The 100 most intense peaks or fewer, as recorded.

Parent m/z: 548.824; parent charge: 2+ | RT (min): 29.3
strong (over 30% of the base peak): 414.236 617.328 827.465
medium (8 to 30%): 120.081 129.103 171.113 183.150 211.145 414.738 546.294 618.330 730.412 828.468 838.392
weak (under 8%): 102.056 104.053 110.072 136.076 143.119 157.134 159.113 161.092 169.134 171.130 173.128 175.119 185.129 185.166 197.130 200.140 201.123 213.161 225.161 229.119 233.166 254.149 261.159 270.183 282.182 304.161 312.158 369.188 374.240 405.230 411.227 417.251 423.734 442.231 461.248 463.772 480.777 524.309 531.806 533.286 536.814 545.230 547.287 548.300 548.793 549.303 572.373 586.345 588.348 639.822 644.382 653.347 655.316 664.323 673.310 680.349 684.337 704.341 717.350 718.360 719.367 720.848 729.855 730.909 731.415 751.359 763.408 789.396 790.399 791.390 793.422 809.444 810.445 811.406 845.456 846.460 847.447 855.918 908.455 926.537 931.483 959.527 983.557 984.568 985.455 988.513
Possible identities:
- IGVPENILNK, probability 99%
Elemental formula: C49H85N13O15
Share of listed intensity explained: 52%
Backbone bonds with an ion: 6 of 9
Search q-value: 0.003
Observed mass: 1095.633 Da
Ion assignments:
y2+ 261.159
y3+ 374.240
y6+ 730.412
y7+ 827.465
y7++ 414.236
y8+ 926.537
y8++ 463.772
y9+ 983.557
b2+ 171.113
b3+ 270.183
y1-H2O+ 129.103
y7-NH3+ 810.445
y7-H2O++ 405.230
a2+ 143.119
int. VP-CO 169.134
int. VP 197.130
int. GVP 254.149
imm. E 102.056
y7++ isotope 414.738
y6+ isotope 731.415
y7+ isotope 828.468
y9+ isotope 984.568

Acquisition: The sample material stems from Desulfofundulus sp. TPOSR. The sample: strain: TPOSR (DSM 110707); genome: GCF_011393055.1; material: cells; treatment: lactate (20 mM) as electron donor; time: mid-exponential phase. The sample was digested using trypsin. Spectra were acquired by HCD fragmentation; the instrument was Orbitrap Exploris 480.